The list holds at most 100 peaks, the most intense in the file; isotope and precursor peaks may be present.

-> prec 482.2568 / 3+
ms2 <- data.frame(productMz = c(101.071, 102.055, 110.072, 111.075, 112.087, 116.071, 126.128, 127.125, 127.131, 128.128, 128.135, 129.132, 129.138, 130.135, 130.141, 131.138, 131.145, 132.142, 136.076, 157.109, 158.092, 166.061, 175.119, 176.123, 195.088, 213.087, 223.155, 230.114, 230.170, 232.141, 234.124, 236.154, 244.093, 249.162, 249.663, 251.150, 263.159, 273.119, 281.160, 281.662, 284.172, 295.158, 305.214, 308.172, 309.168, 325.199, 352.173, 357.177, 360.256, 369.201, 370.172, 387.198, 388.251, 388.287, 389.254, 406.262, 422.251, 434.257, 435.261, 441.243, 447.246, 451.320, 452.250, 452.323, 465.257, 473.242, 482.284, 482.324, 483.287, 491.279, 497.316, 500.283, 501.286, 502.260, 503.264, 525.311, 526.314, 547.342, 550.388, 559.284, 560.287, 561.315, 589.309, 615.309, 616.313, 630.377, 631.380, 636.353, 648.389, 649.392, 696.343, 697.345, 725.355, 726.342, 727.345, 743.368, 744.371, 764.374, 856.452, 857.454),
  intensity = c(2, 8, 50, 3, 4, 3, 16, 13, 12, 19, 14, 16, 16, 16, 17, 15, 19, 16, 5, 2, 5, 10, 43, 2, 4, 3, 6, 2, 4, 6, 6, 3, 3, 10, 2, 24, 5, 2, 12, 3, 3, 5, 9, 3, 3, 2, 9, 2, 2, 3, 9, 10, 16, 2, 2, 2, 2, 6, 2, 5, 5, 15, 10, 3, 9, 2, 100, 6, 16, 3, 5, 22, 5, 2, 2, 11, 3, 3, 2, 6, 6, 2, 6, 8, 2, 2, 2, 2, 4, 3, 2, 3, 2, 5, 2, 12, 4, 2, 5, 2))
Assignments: y1 +R = 175.12, y3 +PD = 387.20, y4 +L = 500.28, y5 +D = 615.31, y6 +Q = 743.37, y7 +L = 856.45, b1 +(+304.21)-M(+15.99) = 452.25, b2 +H = 589.31, b2 2+ = 295.16, b5 2+ +LQD = 473.24, y1-H2O = 157.11, y1-NH3 = 158.09, y2-NH3 = 273.12, y3-NH3 = 370.17, y6-H2O = 725.36, y6-NH3 = 726.34, b2-CH4SO = 525.31, a2 = 561.32, internal LQD = 357.18, Q immonium = 101.07, H immonium = 110.07, R-NH3 immonium = 112.09, tag ion = 305.21, tag reporter = 126.13, tag reporter = 127.13, tag reporter = 127.13, tag reporter = 128.13, tag reporter = 128.14, tag reporter = 129.13, tag reporter = 129.14, tag reporter = 130.14, tag reporter = 130.14, tag reporter = 131.14, tag reporter = 131.15, tag reporter = 132.14, H immonium 13C = 111.08, y1 13C = 176.12, y4 13C = 501.29, b2-CH4SO 13C = 526.31, y5 13C = 616.31, y6-NH3 13C = 727.35, y6 13C = 744.37, y7 13C = 857.45
Interpretation: (+304.21)-M(+15.99)HLQDLPDR (confident, 99%)
Mods: a TMTpro tag on the N-terminus and oxidation on M1
Theoretical neutral mass: 1443.7465 Da
Backbone bonds with an ion: 7 of 8
Residues whose order the peaks leave open: P7-D8
Another precursor seems to contribute: (+304.21)-EITVHGPTER (3+), giving y4 = 502.26, b2 = 547.34, y5 = 559.28, b3 = 648.39, y6 = 696.34

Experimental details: This sample is of Arabidopsis thaliana origin. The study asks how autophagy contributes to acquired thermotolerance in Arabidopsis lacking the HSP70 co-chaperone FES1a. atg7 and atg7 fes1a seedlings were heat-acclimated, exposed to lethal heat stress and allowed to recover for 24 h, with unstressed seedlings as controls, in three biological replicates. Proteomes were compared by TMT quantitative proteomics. Sample conditions: material: seedlings; medium: MS solid medium. For digestion, trypsin was used. The instrument was Q Exactive HF, and the fragmentation method was HCD.